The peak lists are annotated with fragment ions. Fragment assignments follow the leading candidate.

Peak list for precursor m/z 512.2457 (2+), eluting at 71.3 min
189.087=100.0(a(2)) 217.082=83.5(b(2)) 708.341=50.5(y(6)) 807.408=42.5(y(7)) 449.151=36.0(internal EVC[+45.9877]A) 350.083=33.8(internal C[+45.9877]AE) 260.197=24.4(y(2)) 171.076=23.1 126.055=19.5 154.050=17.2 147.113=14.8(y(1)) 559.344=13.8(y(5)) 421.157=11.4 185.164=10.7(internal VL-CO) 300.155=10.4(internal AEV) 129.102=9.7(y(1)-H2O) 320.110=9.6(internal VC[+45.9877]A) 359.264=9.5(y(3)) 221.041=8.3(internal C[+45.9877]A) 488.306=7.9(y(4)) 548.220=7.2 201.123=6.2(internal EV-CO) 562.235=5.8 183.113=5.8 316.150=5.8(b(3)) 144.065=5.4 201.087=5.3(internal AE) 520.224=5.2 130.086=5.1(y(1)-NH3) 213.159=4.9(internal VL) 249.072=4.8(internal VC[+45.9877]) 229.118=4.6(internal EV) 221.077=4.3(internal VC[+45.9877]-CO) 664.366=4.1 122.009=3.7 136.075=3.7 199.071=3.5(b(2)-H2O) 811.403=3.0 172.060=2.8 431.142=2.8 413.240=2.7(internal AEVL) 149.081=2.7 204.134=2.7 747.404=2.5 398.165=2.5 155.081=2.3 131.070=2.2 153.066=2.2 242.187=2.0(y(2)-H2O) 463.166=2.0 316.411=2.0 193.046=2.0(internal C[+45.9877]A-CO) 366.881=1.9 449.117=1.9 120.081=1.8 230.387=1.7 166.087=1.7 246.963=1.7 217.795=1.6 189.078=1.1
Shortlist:
1) SEVC[+45.9877]AEVLK | 99%
Elemental formula: C42H74N10O15S2 | Calculated mass: 1022.4777 Da | Precursor mass error: -0.8 ppm | Explained intensity: 77% | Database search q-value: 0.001 | Organism: Marchantia polymorpha | Order not shown by the fragments: S1-E2

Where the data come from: The sample is from Marchantia polymorpha. Cleavage enzyme: trypsin. Instrument and fragmentation method: Orbitrap Exploris 480, HCD.